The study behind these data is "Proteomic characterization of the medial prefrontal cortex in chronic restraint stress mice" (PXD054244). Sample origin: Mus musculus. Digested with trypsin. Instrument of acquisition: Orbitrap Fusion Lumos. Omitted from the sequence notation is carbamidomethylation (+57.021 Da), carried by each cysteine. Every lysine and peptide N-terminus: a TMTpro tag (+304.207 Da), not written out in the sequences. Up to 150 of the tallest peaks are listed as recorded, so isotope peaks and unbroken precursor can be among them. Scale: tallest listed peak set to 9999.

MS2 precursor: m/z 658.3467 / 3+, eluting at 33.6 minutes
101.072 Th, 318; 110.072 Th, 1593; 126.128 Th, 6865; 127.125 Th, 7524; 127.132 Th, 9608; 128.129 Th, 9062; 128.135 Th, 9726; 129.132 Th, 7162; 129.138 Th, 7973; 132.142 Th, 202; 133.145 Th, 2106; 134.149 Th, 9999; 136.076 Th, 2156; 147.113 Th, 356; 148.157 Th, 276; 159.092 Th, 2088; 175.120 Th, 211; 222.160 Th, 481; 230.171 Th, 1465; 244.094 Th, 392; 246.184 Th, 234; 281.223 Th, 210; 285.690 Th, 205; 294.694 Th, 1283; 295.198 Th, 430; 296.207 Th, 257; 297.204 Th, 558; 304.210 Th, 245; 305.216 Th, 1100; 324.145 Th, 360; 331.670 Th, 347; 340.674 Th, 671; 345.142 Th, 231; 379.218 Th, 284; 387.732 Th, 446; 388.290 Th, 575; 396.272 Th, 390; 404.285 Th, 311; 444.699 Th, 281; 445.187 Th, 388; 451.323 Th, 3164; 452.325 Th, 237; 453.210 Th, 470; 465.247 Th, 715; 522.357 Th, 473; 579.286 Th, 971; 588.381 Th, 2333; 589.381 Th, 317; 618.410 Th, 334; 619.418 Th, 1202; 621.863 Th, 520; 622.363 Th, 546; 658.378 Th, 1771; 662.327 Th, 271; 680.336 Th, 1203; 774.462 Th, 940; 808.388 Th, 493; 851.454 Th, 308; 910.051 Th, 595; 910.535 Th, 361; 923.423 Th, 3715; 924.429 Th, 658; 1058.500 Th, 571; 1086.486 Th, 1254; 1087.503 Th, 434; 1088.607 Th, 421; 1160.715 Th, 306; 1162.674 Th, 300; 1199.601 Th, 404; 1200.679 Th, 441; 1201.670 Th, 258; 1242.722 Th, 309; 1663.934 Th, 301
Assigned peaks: {"451.323": "y1 +K", "588.381": "y2 +H", "294.694": "y2^2", "774.462": "y3 +W", "387.732": "y3^2", "465.247": "b1 +C", "579.286": "b2 +N", "680.336": "b3 +T", "808.388": "b4 +Q", "923.423": "b5 +D", "1086.486": "b6 +Y", "379.218": "y3-NH3^2", "662.327": "b3-H2O", "244.094": "QD internal", "324.145": "WH internal", "345.142": "TQD internal", "101.072": "imm. Q", "110.072": "imm. H", "136.076": "imm. Y", "159.092": "imm. W", "305.216": "cleaved tag", "126.128": "reporter", "127.125": "reporter", "127.132": "reporter", "128.129": "reporter", "128.135": "reporter", "129.132": "reporter", "129.138": "reporter", "132.142": "reporter", "133.145": "reporter", "134.149": "reporter", "295.198": "y2^2 13C", "452.325": "y1 13C", "589.381": "y2 13C", "924.429": "b5 13C"}
Peptide candidates:
- CNTQDYIWHK 99%
Elemental formula: C76[13C]14H135N19[15N]4O24S | Calculated monoisotopic mass: 1972.0122 Da | Error: +3.1 ppm | Neutral mass: 1972.018 Da | Stretches of unproven order: none